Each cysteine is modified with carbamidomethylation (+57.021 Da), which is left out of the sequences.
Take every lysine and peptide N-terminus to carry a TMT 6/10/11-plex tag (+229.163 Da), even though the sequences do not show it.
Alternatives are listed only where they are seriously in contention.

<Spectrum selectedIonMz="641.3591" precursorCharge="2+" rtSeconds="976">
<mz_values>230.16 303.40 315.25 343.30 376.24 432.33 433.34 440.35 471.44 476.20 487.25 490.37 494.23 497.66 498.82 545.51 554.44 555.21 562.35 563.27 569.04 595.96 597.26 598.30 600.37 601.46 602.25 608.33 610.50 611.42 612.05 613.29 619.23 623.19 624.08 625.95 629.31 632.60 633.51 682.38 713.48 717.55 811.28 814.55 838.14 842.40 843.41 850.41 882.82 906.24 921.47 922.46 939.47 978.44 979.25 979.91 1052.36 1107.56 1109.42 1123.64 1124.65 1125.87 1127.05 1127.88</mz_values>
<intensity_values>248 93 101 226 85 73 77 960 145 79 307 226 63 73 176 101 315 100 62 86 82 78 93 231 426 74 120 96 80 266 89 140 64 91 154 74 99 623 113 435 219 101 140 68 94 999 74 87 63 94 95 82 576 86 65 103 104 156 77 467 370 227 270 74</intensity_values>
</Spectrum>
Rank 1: IQELEHQR (almost certain, 99%)
Calculated mass: 1280.7040 Da; Precursor mass error: -0.3 ppm; Explained intensity: 50%; Bond coverage: 7 of 7; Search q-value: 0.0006
What each peak is:
* 315.25 = a1+
* 343.30 = b1+
* 440.35 = y3+
* 471.44 = b2+
* 490.37 = b6++
* 554.44 = b7++
* 600.37 = b3+
* 601.46 = b3+ isotope
* 632.60 = precursor-H2O++
* 682.38 = y5+
* 713.48 = b4+
* 811.28 = y6+
* 814.55 = a5+
* 842.40 = b5+
* 843.41 = b5+ isotope
* 921.47 = y7-H2O+
* 939.47 = y7+
* 1107.56 = b7+

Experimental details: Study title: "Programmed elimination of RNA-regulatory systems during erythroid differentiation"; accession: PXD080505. Species listed for the study: Homo sapiens and Mus musculus. Recorded for this sample: material: sorted blood reticulocytes; method: TMT multiplexed, SPS-MS3 with FAIMS; fraction: BPRP fraction 10. Proteins were proteolysed with trypsin. Fragmentation | CID. The fragment scans are low resolution (about ±0.5 m/z).